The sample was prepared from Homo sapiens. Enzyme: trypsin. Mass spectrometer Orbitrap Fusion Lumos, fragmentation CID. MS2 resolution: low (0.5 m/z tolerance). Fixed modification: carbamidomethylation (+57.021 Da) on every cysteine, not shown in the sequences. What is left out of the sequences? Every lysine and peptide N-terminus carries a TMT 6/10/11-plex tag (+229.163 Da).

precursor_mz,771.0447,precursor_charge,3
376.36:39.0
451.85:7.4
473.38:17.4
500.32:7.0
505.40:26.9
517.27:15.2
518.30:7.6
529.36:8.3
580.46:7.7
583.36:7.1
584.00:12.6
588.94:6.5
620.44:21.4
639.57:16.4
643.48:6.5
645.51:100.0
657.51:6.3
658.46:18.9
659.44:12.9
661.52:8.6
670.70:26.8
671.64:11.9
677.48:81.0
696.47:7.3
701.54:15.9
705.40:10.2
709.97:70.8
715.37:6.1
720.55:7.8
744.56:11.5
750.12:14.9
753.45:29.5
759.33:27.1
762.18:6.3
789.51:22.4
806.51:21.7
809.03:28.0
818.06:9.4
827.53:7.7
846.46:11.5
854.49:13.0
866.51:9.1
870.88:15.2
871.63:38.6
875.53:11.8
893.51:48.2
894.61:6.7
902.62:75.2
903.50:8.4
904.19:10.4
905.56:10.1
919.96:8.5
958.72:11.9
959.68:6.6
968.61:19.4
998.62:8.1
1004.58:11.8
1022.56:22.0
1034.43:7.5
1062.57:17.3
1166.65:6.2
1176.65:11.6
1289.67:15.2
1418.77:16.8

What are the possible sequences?
DALEMICNLESEGDEK
Assignment confidence: 0.99
Close rivals: -

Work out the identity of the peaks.
376.36  y_1
505.40  y_2
620.44  y_3
677.48  y_4
806.51  y_5
893.51  y_6
1022.56  y_7
705.40  y_10(2+)
762.18  y_11(2+)
827.53  y_12(2+)
529.36  b_3
658.46  b_4
789.51  b_5
902.62  b_6
451.85  b_6(2+)
1062.57  b_7
1176.65  b_8
588.94  b_8(2+)
1289.67  b_9
645.51  b_9(2+)
1418.77  b_10
709.97  b_10(2+)
818.06  b_12(2+)
846.46  b_13(2+)
904.19  b_14(2+)
968.61  b_15(2+)
875.53  y_6-18
1004.58  y_7-18
696.47  y_10-18(2+)
744.56  b_11-18(2+)
809.03  b_12-18(2+)
894.61  y_6 M+1
903.50  b_6 M+1

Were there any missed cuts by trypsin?
No, none.

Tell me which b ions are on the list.
b3, b4, b5, b6, b7, b8, b9, b10, b12, b13, b14 and b15.